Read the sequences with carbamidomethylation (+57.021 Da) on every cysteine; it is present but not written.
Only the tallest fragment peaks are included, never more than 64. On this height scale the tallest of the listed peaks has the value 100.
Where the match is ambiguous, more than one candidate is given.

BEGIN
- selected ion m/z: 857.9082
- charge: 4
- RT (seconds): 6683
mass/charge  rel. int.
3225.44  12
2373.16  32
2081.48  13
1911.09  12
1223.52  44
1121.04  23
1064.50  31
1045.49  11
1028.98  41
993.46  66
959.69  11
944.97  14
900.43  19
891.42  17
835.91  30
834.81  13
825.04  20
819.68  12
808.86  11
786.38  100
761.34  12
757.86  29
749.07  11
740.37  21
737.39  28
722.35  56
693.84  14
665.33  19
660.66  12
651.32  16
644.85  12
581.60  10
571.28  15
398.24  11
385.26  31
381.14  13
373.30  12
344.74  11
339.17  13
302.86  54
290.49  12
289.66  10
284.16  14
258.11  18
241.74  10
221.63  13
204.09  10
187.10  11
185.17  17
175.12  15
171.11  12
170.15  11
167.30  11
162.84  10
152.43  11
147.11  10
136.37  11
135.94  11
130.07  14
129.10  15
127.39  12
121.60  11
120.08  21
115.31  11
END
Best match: DSVDSAGTSPTAVLAAGEEVGAGGGPGGGRPGAGT(ph)PLR
P(correct): 0.90
Modified residues: phosphorylation on T35; Molecular formula: C138H227N44O56P; Monoisotopic mass: 3427.6005 Da; Explained intensity: 45%; Backbone bonds with an ion: 13 of 37; Protein: Tumor protein p63-regulated gene 1-like protein (TPRG1L, Q5T0D9); Stretches of unproven order: D1-V13, G17-E18, G25-T35, P36-L37
Peak annotations: 171.11: int(AV); 175.12: y_1; 258.11: int(AGE); 385.26: y_3; 644.85: y_15-H3PO4++; 665.33: y_14++; 693.84: y_15++; 722.35: y_16++; 737.39: y_18-H3PO4++; 757.86: y_17++; 786.38: y_18++; 835.91: y_19++; 891.42: y_20-H2O++; 900.43: y_20++; 993.46: y_22++; 1028.98: y_23++; 1064.50: y_24++; 1121.04: y_25++

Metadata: Biological source: Homo sapiens. Recorded for this sample: material: brain tissue, entorhinal cortex; clinical group: Alzheimer's disease (Braak stage III-IV); extract: Fe(III)-IMAC phosphopeptide enrichment. The digestion used trypsin. The peptide ions were fragmented by HCD; the mass spectrometer was Q Exactive HF.